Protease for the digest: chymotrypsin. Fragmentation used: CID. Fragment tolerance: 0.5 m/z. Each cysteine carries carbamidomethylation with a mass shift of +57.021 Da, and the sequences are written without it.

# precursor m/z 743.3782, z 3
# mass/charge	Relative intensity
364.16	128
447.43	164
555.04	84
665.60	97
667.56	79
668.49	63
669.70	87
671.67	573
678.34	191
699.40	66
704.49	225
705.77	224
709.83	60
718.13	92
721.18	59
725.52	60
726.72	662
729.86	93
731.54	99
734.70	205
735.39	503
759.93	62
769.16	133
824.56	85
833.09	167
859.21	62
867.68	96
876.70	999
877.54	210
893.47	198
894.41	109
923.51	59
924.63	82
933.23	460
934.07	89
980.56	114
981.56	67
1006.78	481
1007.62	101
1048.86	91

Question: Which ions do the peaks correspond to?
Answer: 893.47 is y7 | 447.43 is y7++ | 980.56 is y8 | 555.04 is y9++ | 704.49 is y12++ | 769.16 is y13++ | 833.09 is y14++ | 876.70 is y15++ | 933.23 is y16++ | 1006.78 is y17++ | 671.67 is y17+++ | 709.83 is y18+++ | 364.16 is b3 | 1048.86 is b18++ | 759.93 is y13-H2O++ | 867.68 is y15-H2O++ | 894.41 is y7 13C | 981.56 is y8 13C

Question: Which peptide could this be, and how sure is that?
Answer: TDFLSQEGLEKSPEEIRHL
Reliability: 99%
Close rivals: none

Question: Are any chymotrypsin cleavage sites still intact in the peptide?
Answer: After F3, L4 and L9; 3 in total.

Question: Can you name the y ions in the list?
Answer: y7, y8, y9, y12, y13, y14, y15, y16, y17 and y18.

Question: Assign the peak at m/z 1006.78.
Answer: m/z 1006.78 = y17++; the last 17 residues (FLSQEGLEKSPEEIRHL), charge 2+.

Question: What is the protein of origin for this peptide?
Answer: 3-mercaptopyruvate sulfurtransferase (MPST, P25325), residues 214 to 232.